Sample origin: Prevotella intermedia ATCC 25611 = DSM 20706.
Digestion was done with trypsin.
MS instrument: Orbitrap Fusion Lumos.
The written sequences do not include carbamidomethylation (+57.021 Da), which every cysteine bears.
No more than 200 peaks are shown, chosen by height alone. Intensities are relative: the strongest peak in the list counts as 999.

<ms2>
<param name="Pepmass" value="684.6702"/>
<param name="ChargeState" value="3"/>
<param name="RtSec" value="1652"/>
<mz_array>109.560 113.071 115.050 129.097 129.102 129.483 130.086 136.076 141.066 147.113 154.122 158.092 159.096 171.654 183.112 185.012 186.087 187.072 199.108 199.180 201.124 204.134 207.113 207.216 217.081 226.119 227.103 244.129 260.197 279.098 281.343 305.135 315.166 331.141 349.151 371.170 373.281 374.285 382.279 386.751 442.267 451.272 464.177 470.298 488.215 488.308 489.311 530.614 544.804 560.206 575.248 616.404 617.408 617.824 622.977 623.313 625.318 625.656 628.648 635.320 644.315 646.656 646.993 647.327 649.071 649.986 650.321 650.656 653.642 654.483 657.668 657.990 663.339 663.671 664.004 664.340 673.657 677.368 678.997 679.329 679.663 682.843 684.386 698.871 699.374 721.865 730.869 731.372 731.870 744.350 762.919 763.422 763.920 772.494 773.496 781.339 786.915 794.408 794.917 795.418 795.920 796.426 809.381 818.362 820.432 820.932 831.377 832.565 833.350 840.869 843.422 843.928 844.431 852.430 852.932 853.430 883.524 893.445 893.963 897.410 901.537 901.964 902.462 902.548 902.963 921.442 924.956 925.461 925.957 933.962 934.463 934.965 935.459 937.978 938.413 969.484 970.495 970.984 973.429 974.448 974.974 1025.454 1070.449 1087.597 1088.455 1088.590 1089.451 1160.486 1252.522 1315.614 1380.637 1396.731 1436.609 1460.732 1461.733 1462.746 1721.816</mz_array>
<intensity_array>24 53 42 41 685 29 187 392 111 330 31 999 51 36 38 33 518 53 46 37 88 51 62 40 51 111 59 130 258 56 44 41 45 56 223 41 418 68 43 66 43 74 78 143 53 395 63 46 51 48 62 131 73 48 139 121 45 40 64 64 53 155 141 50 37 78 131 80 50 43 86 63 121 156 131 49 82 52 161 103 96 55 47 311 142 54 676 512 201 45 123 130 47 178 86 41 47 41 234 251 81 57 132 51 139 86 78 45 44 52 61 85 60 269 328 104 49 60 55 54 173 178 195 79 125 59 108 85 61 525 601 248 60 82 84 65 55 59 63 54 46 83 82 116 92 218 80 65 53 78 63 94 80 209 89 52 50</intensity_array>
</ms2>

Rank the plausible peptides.
NAYDKPEM[Oxidation]GEEGVKN[Deamidated]LLK
P(correct): 0.99

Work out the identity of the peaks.
y1 +K at 147.113; y2 +L at 260.197; y3 +L at 373.281; y4 +N[Deamidated] at 488.308; y5 +K at 616.404; y7 +GV at 772.494; y7 2+ at 386.751; y8 +E at 901.537; y8 2+ at 451.272; y10 +GE at 1087.597; y11 2+ +M[Oxidation] at 617.824; y13 +PE at 1460.732; y13 2+ at 730.869; y14 2+ +K at 794.917; y15 2+ +D at 852.430; y16 2+ +Y at 933.962; y16 3+ at 622.977; y17 2+ +A at 969.484; y17 3+ at 646.656; b2 +NA at 186.087; b3 +Y at 349.151; b4 +D at 464.177; b7 +KPE at 818.362; b13 at 1436.609; y1-H2O at 129.102; y1-NH3 at 130.086; y4-H2O at 470.298; y8-H2O at 883.524; y8-H2O 2+ at 442.267; y13-CH4SO at 1396.731; y13-CH4SO 2+ at 698.871; y13-H2O 2+ at 721.865; y14-CH4SO 2+ at 762.919; y15-CH4SO 2+ at 820.432; y15-H2O 2+ at 843.422; y16-CH4SO 2+ at 901.964; y16-H2O 2+ at 924.956; b3-H2O at 331.141; b5-NH3 at 575.248; a2 at 158.092; prec-CH4SO 3+ at 663.339; prec-NH3 3+ at 678.997; GE internal at 187.072; PE-CO internal at 199.108; PE internal at 227.103; DK internal at 244.129; YD internal at 279.098; PEM[Oxidation]GE internal at 560.206; imm Y at 136.076; a2 isotope at 159.096; y3 isotope at 374.285; y4 isotope at 489.311; y5 isotope at 617.408; y16 3+ isotope at 623.313; y17 3+ isotope at 646.993; y17 3+ 2nd isotope at 647.327; prec-CH4SO 3+ isotope at 663.671; prec-CH4SO 3+ 2nd isotope at 664.004; prec-CH4SO 3+ 3rd isotope at 664.340; prec-NH3 3+ isotope at 679.329; prec-NH3 3+ 2nd isotope at 679.663; y13-CH4SO 2+ isotope at 699.374; y13 2+ isotope at 731.372; y13 2+ 2nd isotope at 731.870; y14-CH4SO 2+ isotope at 763.422; y14-CH4SO 2+ 2nd isotope at 763.920; y7 isotope at 773.496; y14 2+ isotope at 795.418; y14 2+ 2nd isotope at 795.920; y14 2+ 3rd isotope at 796.426; y15-CH4SO 2+ isotope at 820.932; y15-H2O 2+ isotope at 843.928; y15-H2O 2+ 2nd isotope at 844.431; y15 2+ isotope at 852.932; y15 2+ 2nd isotope at 853.430; y16-CH4SO 2+ isotope at 902.462; y8 isotope at 902.548; y16-CH4SO 2+ 2nd isotope at 902.963; y16-H2O 2+ isotope at 925.461; y16-H2O 2+ 2nd isotope at 925.957; y16 2+ isotope at 934.463; y16 2+ 2nd isotope at 934.965; y16 2+ 3rd isotope at 935.459; y13 isotope at 1461.733; y13 2nd isotope at 1462.746